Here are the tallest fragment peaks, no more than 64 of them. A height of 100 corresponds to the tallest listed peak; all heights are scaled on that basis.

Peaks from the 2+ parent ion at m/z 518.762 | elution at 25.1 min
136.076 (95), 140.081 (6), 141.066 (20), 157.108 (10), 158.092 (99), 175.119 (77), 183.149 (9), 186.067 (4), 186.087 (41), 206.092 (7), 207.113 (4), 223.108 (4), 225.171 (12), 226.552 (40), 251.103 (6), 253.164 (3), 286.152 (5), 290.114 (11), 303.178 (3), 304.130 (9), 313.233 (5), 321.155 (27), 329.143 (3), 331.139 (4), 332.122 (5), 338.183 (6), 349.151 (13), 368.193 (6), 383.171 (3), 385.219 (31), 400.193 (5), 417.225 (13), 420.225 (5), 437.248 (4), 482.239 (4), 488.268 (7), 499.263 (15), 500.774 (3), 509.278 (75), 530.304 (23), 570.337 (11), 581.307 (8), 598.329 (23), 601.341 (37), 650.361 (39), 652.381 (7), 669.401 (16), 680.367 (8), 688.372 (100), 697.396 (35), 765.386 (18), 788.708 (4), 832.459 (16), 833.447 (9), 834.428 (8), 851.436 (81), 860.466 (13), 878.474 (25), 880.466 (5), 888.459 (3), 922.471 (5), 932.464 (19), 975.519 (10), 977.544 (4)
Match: NAYSALNQR
Chance of being right: 0.99
Mods: none
Formula: C43H69N15O15
Monoisotopic mass: 1035.5098 Da
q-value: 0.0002
Protein: Methyl-accepting chemotaxis protein (Ferpe_0367, H9UAG4)
Neutral mass: 1035.509 Da
Peak annotations: [(175.12, "y1 +R"), (303.18, "y2 +Q"), (530.30, "y4 +LN"), (601.34, "y5 +A"), (688.37, "y6 +S"), (851.44, "y7 +Y"), (922.47, "y8 +A"), (186.09, "b2 +NA"), (349.15, "b3 +Y"), (157.11, "y1-H2O"), (286.15, "y2-NH3"), (400.19, "y3-NH3"), (331.14, "b3-H2O"), (332.12, "b3-NH3"), (158.09, "a2"), (321.16, "a3"), (223.11, "internal-YS-CO"), (251.10, "internal-YS"), (136.08, "imm(Y)")]
Looks chimeric with: RLDNVVYR, charge 2, m/z 517.79; its peaks: y2 338.18, b3 385.22, y3 437.25, b4 499.26, b5 598.33, y5 650.36, b6 697.40, y6 765.39, b7 860.47, y7 878.47

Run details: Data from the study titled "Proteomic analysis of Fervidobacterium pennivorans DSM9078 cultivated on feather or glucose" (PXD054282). Sampled organism(s): Fervidobacterium pennivorans DSM 9078. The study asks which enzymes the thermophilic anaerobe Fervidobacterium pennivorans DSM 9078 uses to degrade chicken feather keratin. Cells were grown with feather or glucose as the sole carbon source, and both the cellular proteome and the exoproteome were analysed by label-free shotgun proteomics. Conditions of this sample: strain: DSM 9078; genome: CP003260. Peptides were produced with trypsin as the protease. Acquisition instrument: Orbitrap Exploris 480.